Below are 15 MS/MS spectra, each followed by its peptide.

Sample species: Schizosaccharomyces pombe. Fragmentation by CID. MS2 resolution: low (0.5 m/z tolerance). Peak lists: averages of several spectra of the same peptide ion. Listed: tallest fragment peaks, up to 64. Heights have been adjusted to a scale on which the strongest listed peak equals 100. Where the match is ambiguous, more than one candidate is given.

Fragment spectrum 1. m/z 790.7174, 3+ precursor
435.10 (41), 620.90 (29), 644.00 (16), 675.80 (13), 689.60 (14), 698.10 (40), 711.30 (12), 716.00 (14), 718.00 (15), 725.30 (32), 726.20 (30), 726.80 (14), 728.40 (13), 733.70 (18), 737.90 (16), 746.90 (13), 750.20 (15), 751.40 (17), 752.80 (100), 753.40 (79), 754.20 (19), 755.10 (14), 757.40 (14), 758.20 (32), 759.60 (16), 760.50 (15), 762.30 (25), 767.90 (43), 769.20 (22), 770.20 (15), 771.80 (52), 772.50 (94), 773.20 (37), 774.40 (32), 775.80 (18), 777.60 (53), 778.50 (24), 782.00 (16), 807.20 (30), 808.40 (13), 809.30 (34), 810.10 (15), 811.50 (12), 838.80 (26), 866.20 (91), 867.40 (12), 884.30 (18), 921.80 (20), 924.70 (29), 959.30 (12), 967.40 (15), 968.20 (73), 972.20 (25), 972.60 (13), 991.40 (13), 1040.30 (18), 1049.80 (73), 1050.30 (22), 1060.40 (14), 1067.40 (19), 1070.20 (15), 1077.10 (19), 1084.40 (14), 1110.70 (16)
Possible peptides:
1. GPWSPPMIPNPEFIGEWYPR [good]
Labelled peaks:
435.10,y3
750.20,y5
752.80,y12++
773.20,b14-H2O++
807.20,y6
809.30,y13++
866.20,b8
968.20,b17++
972.20,y16++
1049.80,b18++
1067.40,y8

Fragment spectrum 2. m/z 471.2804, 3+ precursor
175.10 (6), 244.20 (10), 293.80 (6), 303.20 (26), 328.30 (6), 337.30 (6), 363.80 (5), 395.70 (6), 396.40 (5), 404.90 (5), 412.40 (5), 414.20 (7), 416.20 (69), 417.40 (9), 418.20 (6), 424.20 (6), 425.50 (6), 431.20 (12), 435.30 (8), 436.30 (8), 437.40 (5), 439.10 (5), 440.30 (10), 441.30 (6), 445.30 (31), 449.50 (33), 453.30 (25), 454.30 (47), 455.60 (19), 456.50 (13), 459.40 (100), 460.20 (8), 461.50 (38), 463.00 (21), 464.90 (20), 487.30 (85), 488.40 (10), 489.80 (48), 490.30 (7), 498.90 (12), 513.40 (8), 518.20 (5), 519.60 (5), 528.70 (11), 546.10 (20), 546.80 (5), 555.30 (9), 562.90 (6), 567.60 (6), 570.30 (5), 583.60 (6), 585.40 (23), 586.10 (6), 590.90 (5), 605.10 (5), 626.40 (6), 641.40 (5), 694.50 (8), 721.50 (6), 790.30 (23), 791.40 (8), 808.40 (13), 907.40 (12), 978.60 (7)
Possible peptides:
1. ELLKPSASVALQR [firm]
Labelled peaks:
175.10,y1
244.20,y4++
293.80,y5++
303.20,y2
337.30,y6++
416.20,y3 or y8++
454.30,b9-H2O++
464.90,y9++
487.30,y4
488.40,y4 M+1
489.80,b10-H2O++
498.90,b10++
528.70,y10++
555.30,b11++
585.40,y11++
721.50,b7-H2O
808.40,b8-H2O
978.60,b10-H2O

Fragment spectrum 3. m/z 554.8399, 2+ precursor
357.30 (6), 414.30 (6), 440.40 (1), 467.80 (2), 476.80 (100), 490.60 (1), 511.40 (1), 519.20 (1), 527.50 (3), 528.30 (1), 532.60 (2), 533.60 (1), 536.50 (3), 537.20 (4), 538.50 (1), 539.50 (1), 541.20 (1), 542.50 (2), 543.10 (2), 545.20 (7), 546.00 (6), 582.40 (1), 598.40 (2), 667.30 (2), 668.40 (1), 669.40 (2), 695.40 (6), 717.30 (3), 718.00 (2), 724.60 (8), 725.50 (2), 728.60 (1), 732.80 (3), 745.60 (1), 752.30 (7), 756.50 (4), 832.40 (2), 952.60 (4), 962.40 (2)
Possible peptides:
1. GVPVSAAIGPIK [firm]
Labelled peaks:
357.30,y3
414.30,y4
476.80,y10++
527.50,y5
695.40,b8
752.30,b9
756.50,y8
952.60,y10

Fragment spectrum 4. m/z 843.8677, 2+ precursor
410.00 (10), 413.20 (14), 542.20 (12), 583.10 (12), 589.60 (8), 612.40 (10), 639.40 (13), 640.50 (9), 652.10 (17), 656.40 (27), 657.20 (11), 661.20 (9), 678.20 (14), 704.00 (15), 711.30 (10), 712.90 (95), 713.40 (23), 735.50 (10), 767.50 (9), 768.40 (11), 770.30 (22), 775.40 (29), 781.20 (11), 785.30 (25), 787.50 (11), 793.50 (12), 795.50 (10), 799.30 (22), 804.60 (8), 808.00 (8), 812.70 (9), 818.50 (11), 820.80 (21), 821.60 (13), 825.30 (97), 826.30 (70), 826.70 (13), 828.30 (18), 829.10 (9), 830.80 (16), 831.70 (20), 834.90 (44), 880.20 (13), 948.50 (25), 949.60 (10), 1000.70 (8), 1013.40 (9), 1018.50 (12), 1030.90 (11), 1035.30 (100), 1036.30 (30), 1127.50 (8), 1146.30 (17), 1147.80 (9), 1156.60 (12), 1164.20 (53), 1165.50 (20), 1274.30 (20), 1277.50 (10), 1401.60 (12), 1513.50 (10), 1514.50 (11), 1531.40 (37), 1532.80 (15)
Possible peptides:
1. FDFLESYENEKEH [firm]
Labelled peaks:
410.00,b3
413.20,y3
542.20,y4
639.40,y10++
652.10,b5
656.40,y5
712.90,y11++
770.30,y12++
785.30,y6
834.90,prec-H2O++
948.50,y7
949.60,y7 M+1
1013.40,b8-H2O
1035.30,y8
1036.30,y8 M+1
1146.30,y9-H2O
1164.20,y9
1274.30,b10
1277.50,y10
1513.50,b12-H2O
1514.50,b12-NH3
1531.40,b12

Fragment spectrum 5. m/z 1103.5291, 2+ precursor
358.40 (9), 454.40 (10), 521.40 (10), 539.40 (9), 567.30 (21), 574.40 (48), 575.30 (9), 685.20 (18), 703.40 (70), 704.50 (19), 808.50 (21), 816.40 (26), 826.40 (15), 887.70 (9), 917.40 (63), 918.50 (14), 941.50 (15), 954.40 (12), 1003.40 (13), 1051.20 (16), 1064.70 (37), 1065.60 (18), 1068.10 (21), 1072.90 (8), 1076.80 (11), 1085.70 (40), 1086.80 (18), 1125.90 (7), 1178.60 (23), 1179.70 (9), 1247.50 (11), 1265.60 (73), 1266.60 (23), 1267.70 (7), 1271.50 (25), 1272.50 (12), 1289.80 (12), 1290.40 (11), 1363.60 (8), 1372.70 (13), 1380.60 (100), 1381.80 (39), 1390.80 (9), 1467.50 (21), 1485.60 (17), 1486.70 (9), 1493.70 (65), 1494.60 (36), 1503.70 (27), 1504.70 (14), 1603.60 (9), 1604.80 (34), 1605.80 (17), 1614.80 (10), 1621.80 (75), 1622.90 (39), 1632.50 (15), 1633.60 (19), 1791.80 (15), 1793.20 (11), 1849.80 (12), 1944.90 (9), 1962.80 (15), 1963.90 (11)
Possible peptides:
1. EAVDGIQLDSNFTIESENPK [firm]
Labelled peaks:
358.40,y3
567.30,b6-H2O
574.40,y5
575.30,y5 M+1
703.40,y6
704.50,y6 M+1
808.50,b8-H2O
816.40,y7
826.40,b8
917.40,y8
918.50,y8 M+1
941.50,b9
1003.40,y18++
1064.70,y9
1065.60,y9 M+1
1178.60,y10
1179.70,y10 M+1
1247.50,y11-H2O
1265.60,y11
1266.60,y11 M+1
1271.50,b12-H2O
1272.50,b12-H2O M+1
1363.60,y12-NH3
1372.70,b13-H2O
1380.60,y12
1493.70,y13
1494.60,y13 M+1
1503.70,b14
1504.70,b14 M+1
1604.80,a15 or y14-NH3
1614.80,b15-H2O
1621.80,y14
1622.90,y14 M+1
1791.80,y16
1944.90,b18-H2O
1962.80,b18
1963.90,b18 M+1

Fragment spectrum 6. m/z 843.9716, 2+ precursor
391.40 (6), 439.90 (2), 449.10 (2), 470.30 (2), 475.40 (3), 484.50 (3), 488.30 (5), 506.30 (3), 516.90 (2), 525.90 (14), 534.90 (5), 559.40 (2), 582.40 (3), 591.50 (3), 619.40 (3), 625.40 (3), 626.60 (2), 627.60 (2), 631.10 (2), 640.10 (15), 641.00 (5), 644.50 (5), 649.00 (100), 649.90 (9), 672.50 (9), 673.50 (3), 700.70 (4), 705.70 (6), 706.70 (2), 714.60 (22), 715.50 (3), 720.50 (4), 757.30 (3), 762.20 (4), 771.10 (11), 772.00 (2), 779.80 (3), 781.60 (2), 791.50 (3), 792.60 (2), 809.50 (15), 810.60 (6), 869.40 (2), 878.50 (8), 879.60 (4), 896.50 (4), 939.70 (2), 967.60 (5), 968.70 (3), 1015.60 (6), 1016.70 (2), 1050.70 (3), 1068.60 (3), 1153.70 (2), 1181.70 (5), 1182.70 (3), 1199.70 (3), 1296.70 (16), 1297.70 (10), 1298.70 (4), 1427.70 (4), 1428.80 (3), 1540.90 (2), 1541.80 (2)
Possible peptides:
1. AFLRAIHSATLDMLK [firm]
Labelled peaks:
391.40,y3
470.30,b4-H2O
506.30,y4
525.90,b10-H2O++
559.40,b5
619.40,y5
640.10,b12-H2O++
644.50,a6
649.00,b12++
672.50,b6
673.50,b6 M+1
714.60,b13++
720.50,y6
771.10,b14++
809.50,b7
810.60,b7 M+1
878.50,y8
896.50,b8
967.60,b9
968.70,b9 M+1
1015.60,y9
1016.70,y9 M+1
1050.70,b10-H2O
1068.60,b10
1153.70,a11
1199.70,y11
1296.70,b12
1297.70,b12 M+1
1427.70,b13
1428.80,b13 M+1
1540.90,b14
1541.80,b14 M+1

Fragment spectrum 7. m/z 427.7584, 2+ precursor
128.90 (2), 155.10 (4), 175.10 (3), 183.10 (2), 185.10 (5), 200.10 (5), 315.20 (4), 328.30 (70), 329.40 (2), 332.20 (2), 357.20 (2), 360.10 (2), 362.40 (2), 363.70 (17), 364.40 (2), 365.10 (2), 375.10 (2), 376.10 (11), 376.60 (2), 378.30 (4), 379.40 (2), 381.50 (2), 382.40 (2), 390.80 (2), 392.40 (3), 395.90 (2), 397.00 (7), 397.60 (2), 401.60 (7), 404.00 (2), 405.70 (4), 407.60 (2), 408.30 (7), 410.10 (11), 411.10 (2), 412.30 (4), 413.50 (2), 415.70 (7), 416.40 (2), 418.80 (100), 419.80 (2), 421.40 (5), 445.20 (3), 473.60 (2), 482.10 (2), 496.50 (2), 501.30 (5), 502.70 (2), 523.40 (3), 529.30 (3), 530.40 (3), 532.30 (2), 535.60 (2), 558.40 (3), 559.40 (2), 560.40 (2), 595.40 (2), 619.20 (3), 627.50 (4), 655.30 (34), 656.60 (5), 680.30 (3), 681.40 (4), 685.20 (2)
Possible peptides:
1. AGAPLINAK [firm]
Labelled peaks:
328.30,y6++
363.70,y7++
410.10,b5
411.10,b5 M+1
418.80,prec-H2O++
445.20,y4
523.40,b6
558.40,y5
619.20,b7-H2O
655.30,y6

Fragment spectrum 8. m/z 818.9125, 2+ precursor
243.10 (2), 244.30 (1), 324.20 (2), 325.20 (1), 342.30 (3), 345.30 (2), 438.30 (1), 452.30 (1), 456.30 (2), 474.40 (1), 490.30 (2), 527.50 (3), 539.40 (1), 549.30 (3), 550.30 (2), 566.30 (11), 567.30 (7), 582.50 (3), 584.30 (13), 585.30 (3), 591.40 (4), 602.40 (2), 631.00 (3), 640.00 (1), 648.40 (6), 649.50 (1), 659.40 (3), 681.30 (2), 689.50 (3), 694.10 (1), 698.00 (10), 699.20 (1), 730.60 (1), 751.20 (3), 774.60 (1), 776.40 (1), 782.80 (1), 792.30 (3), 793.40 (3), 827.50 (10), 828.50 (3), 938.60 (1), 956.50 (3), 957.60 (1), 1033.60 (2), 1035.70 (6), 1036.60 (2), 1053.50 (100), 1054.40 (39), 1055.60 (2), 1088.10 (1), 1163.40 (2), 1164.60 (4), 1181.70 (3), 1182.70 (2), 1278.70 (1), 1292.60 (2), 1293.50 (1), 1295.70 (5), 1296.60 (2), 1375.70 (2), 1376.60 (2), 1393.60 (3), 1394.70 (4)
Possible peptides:
1. EIVNQPEPQQETPK [firm]
Labelled peaks:
342.30,b3
345.30,y3
527.50,y9++
566.30,b5-H2O
584.30,b5
591.40,y10++
602.40,y5
648.40,y11++
681.30,b6
698.00,y12++
792.30,b7-H2O
793.40,b7-NH3
827.50,y7
828.50,y7 M+1
956.50,y8
957.60,y8 M+1
1053.50,y9
1054.40,y9 M+1
1164.60,y10-NH3
1181.70,y10
1182.70,y10 M+1
1292.60,b11
1293.50,b11 M+1
1295.70,y11
1296.60,y11 M+1
1375.70,b12-H2O
1393.60,b12
1394.70,y12

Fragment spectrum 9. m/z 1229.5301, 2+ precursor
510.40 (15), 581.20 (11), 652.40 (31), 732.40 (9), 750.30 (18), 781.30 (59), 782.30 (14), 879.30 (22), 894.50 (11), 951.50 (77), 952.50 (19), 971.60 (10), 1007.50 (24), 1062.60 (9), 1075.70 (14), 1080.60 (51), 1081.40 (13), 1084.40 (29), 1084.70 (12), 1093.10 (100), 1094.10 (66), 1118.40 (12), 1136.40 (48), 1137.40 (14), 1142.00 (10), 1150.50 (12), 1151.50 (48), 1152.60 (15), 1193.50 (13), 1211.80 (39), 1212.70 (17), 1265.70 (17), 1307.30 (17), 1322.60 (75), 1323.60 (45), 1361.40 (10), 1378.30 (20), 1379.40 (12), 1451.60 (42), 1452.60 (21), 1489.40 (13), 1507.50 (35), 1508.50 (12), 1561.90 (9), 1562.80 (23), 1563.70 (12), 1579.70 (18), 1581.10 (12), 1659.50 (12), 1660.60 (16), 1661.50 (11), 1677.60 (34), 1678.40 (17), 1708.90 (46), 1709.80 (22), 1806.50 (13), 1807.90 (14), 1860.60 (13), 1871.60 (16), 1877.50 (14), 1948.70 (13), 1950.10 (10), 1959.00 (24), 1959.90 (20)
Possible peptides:
1. ASDPESYEQEGNAEGIEAAEAYK [firm]
Labelled peaks:
510.40,y4
581.20,y5
652.40,y6
732.40,b7-H2O
750.30,b7
781.30,y7
782.30,y7 M+1
879.30,b8
894.50,y8
951.50,y9
952.50,y9 M+1
1007.50,b9
1080.60,y10
1081.40,y10 M+1
1093.10,y20++
1118.40,b10-H2O
1136.40,b10
1137.40,b10 M+1
1150.50,y21++
1151.50,y11
1152.60,y11 M+1
1193.50,b11
1265.70,y12
1307.30,b12
1322.60,y13
1323.60,y13 M+1
1361.40,b13-NH3
1451.60,y14
1452.60,y14 M+1
1489.40,b14-H2O
1507.50,b14
1508.50,b14 M+1
1579.70,y15
1659.50,b16-H2O
1660.60,b16-NH3
1661.50,b16-NH3 M+1
1677.60,b16
1678.40,b16 M+1
1708.90,y16
1709.80,y16 M+1
1806.50,b17
1860.60,b18-NH3
1871.60,y17
1948.70,b19
1959.00,y18
1959.90,y18 M+1

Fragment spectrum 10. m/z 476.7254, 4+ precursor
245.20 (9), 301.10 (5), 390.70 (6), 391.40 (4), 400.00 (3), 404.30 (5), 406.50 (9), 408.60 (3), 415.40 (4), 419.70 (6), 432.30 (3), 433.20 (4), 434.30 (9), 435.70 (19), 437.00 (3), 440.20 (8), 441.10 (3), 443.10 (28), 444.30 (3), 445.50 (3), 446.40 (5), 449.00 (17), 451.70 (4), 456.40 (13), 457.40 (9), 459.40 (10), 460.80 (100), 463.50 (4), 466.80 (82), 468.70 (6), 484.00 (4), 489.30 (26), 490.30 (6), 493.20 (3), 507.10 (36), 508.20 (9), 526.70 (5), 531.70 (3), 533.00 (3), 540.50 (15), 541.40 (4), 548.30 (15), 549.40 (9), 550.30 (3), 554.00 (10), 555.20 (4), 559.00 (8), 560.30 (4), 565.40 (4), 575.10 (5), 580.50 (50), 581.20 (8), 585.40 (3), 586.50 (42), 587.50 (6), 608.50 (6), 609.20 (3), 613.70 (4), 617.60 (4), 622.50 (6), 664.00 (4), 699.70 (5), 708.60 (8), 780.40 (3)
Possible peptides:
1. FPM(ox)DYHIWHTAPSTGK [firm]
Labelled peaks:
245.20,b2
449.00,b10+++
460.80,b7++
466.80,y12+++
489.30,y5
490.30,y5 M+1
507.10,b4
508.20,b4 M+1
540.50,y10-H2O++
554.00,b8++ or y14+++
560.30,y6
586.50,y15+++

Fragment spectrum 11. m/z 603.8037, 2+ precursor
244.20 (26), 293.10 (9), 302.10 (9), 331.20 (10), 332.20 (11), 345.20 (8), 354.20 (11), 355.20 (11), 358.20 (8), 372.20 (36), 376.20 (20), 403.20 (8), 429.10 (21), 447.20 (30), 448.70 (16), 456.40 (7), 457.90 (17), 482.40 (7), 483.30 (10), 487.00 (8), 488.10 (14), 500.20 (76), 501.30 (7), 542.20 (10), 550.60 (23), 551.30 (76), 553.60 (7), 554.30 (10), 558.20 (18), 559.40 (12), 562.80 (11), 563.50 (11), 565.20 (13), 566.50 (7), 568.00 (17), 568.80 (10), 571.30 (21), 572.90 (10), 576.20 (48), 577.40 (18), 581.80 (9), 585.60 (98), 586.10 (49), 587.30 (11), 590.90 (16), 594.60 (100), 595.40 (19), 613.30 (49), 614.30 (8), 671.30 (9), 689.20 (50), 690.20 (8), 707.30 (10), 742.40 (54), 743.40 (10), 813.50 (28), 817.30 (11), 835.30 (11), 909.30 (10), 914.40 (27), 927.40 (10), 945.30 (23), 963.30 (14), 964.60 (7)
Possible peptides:
1. EYTAEIQQPK [firm]
Labelled peaks:
244.20,y2
293.10,b2
354.20,y3-H2O
372.20,y3
376.20,b3-H2O
447.20,b4-H2O
457.90,y8++
482.40,y4-H2O
483.30,y4-NH3
500.20,y4
501.30,y4 M+1
576.20,b5-H2O
594.60,prec-H2O++
613.30,y5
614.30,y5 M+1
689.20,b6-H2O
690.20,b6-H2O M+1
707.30,b6
742.40,y6
743.40,y6 M+1
813.50,y7
817.30,b7-H2O
835.30,b7
914.40,y8
963.30,b8

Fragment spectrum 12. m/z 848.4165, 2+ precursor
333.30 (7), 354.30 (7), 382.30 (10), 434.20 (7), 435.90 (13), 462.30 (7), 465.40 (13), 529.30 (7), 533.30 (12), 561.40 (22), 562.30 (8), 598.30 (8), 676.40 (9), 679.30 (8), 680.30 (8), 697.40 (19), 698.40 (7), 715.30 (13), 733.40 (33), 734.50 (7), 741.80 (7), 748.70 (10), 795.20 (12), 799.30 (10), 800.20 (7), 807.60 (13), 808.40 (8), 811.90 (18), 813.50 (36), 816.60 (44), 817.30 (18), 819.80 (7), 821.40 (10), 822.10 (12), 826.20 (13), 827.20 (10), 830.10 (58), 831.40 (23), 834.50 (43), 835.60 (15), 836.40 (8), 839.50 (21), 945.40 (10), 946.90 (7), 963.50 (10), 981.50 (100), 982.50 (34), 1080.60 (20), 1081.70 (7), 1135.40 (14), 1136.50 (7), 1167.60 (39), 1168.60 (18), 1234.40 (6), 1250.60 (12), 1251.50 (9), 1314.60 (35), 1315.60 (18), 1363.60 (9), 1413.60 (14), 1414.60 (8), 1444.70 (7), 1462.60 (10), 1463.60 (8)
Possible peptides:
1. GPGAVM(ox)SVFTGDVEVSK [firm]
Labelled peaks:
333.30,y3
354.30,a5
382.30,b5
462.30,y4
529.30,b6
561.40,y5
562.30,y5 M+1
598.30,b7-H2O
676.40,y6
697.40,b8-H2O
698.40,b8-H2O M+1
715.30,b8
733.40,y7
734.50,y7 M+1
819.80,y16++
834.50,y8
835.60,y8 M+1
839.50,prec-H2O++
945.40,b10-H2O
963.50,b10
981.50,y9
982.50,y9 M+1
1080.60,y10
1081.70,y10 M+1
1135.40,b12
1136.50,b12 M+1
1167.60,y11
1168.60,y11 M+1
1314.60,y12
1315.60,y12 M+1
1363.60,b14
1413.60,y13
1414.60,y13 M+1
1444.70,b15-H2O
1462.60,b15
1463.60,b15 M+1

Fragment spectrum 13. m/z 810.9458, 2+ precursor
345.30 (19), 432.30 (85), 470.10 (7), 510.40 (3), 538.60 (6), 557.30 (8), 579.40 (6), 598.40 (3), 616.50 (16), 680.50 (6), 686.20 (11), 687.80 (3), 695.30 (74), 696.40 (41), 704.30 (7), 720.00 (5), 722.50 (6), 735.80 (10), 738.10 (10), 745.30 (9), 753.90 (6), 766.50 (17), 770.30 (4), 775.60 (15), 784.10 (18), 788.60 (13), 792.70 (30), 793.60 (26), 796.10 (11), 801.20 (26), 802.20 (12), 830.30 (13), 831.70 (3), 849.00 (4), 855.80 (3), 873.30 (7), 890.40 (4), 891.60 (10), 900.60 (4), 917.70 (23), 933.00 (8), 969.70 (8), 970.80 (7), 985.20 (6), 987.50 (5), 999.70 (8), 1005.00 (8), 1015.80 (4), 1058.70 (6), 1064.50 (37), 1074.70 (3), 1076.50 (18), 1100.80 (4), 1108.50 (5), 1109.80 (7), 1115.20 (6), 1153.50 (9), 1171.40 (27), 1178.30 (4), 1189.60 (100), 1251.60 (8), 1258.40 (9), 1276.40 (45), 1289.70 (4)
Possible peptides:
1. DINTLFSTIALSPTK [firm]
Labelled peaks:
345.30,y3
432.30,y4
557.30,b5
598.40,y6-H2O
616.50,y6
686.20,b6-H2O
704.30,b6
830.30,y8
900.60,y9-NH3
917.70,y9
987.50,b9-H2O
1064.50,y10
1076.50,b10
1171.40,b11-H2O
1189.60,b11
1276.40,b12

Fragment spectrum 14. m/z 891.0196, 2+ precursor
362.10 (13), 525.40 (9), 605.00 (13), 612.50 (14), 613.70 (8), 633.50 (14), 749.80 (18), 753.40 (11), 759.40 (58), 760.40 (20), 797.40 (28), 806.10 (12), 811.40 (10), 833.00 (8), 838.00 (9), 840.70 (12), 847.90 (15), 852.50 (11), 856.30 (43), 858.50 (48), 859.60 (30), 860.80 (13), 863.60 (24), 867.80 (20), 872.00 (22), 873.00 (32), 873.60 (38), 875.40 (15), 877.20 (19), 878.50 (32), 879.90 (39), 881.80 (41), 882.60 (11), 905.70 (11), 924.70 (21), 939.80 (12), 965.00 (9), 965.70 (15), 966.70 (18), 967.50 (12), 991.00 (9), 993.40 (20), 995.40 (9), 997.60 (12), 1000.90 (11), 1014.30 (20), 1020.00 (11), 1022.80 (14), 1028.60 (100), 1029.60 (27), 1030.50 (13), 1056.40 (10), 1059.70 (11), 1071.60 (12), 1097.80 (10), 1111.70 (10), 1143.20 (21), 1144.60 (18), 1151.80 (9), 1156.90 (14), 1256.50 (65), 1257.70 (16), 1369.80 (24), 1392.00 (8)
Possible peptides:
1. GLLQIIDGLVFLHGSAK [firm]
Labelled peaks:
362.10,y4
525.40,b5
753.40,b7
759.40,y7
760.40,y7 M+1
806.10,y15++
858.50,y8
859.60,y8 M+1
881.80,prec-H2O++
1028.60,y10
1029.60,y10 M+1
1256.50,y12
1257.70,y12 M+1
1369.80,y13

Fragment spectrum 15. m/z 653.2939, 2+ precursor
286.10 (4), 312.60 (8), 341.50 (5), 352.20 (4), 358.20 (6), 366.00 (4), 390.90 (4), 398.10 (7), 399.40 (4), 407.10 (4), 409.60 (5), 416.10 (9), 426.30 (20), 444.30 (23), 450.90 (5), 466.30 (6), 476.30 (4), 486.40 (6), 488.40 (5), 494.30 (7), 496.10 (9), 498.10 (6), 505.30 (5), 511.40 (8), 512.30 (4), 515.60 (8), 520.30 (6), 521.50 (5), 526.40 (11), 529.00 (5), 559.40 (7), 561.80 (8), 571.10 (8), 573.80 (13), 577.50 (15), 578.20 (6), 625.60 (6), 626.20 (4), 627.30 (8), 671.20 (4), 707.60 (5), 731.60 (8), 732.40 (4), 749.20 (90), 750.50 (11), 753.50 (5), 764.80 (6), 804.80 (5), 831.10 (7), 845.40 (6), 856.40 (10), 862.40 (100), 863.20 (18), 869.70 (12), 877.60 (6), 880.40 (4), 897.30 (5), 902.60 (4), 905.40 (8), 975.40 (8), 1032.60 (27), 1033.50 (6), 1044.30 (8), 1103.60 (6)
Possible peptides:
1. DSAGLINDEEDK [firm]
Labelled peaks:
416.10,a5
426.30,b5-H2O
444.30,b5
520.30,y4
671.20,b7
749.20,y6
845.40,y7-NH3
862.40,y7
897.30,b9-H2O
975.40,y8
1032.60,y9
1033.50,y9 M+1
1044.30,b10
1103.60,y10